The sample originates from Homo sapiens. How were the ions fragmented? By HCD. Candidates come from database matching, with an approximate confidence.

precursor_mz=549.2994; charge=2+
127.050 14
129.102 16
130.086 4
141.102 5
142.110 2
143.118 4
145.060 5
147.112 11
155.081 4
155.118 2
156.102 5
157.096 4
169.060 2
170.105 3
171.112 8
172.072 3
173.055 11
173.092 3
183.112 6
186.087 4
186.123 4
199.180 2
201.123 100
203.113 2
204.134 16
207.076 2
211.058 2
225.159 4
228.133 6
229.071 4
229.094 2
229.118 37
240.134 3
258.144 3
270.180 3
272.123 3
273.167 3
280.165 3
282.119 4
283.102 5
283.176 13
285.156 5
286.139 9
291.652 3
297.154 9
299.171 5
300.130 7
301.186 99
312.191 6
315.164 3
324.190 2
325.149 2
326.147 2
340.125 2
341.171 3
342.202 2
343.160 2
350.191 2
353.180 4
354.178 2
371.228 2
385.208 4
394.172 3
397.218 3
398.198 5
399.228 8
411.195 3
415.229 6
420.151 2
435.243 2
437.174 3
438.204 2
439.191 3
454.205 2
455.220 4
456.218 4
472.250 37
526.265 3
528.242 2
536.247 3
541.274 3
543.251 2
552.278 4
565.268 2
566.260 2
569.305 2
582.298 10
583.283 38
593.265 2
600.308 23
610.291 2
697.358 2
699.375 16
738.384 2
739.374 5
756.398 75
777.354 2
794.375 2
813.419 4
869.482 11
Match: DIIGVQGNPGK, almost certain, 99%
Formula: C47H80N14O16
Calculated monoisotopic mass: 1096.5877 Da
Backbone bonds with an ion: 9 of 10
Species: Homo sapiens
Observed mass: 1096.584 Da
Annotation:
y1-H2O: 129.102
y1-NH3: 130.086
internal IG-CO: 143.118
y1: 147.112
internal PG: 155.081
internal GV: 157.096
internal IG: 171.112
internal GN: 172.072
internal QG: 186.087
y2-H2O: 186.123
a2: 201.123
y2: 204.134
internal VQ: 228.133
b2: 229.118
internal IGV: 270.180
y3-H2O: 283.176
internal GVQ: 285.156
internal QGN: 300.130
y3: 301.186
b3-H2O: 324.190
internal GNPG: 326.147
b3: 342.202
y7²⁺: 350.191
y4-H2O: 397.218
y4: 415.229
y9²⁺: 435.243
y5-NH3: 455.220
y5: 472.250
y6-NH3: 583.283
y6: 600.308
y7: 699.375
y8-NH3: 739.374
y8: 756.398
y9: 869.482